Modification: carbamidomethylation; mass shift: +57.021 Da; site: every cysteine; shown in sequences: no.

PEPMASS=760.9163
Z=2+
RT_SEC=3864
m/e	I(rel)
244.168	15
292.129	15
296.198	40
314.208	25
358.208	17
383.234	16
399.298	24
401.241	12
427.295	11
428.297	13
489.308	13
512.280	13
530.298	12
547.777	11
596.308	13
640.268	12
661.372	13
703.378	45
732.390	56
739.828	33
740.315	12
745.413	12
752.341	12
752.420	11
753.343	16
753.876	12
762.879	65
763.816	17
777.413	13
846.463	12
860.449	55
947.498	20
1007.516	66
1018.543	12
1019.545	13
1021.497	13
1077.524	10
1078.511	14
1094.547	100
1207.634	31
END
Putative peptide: LSLLSFQNEQTIK
Posterior probability: 50%
Runners-up: LSLISFQNEQTIK (50%)
I/L variants: identical fragment masses.
Observed mass: 1519.818 Da
Ion assignments (top candidate):
y4 489.31
y6 732.39
y7 860.45
y8 1007.52
y9 1094.55
y9 2+ 547.78
y10 1207.63
b3 314.21
b4 427.30
y9-NH3 1077.52
b3-H2O 296.20
a4 399.30
int SLLS 401.24

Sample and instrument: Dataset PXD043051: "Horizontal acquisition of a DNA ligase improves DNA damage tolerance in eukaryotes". Species sampled: Adineta vaga. Conditions of this sample: material: whole animal soluble protein extract. Protein digestion was performed with trypsin. What were the spectra measured on? timsTOF Pro.